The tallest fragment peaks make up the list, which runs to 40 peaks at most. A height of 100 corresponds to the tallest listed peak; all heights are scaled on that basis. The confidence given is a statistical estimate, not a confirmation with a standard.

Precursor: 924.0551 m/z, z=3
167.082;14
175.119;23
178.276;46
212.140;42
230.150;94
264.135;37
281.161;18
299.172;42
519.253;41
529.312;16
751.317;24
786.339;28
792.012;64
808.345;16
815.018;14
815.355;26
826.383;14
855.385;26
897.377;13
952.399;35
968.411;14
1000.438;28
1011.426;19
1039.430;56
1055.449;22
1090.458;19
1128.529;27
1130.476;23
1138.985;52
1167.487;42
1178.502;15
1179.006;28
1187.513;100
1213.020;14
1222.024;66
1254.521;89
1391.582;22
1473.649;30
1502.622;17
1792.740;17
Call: TKS[Phospho]PPASSAASADQHSQSGSSSDNTER
P(correct): 95%
Modified residues: phosphorylation on S3
Formula: C104H169N36O51P
Calculated mass: 2769.1475 Da
Explained intensity: 71%
Measured neutral mass: 2769.143 Da
Annotation: y1 = 175.119, b2-18 = 212.140, b2 = 230.150, b3-98 = 299.172, y4 = 519.253, y14-18^2 = 751.317, y24^3 = 792.012, y7 = 808.345, y9 = 952.399, y20^2 = 1011.426, y10 = 1039.430, y22^2 = 1090.458, y23-17^2 = 1130.476, y23^2 = 1138.985, y11 = 1167.487, y24-18^2 = 1178.502, y24-17^2 = 1179.006, y24^2 = 1187.513, y25-98^2 = 1222.024, y12 = 1254.521, y13 = 1391.582, y14-17 = 1502.622, y17 = 1792.740

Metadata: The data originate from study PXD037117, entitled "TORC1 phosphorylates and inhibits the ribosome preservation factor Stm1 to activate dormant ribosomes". Species listed for the study: Saccharomyces cerevisiae and Homo sapiens. Sample conditions: extract: phosphopeptides (Fe(III)-IMAC enrichment). Recorded on Orbitrap Fusion Lumos.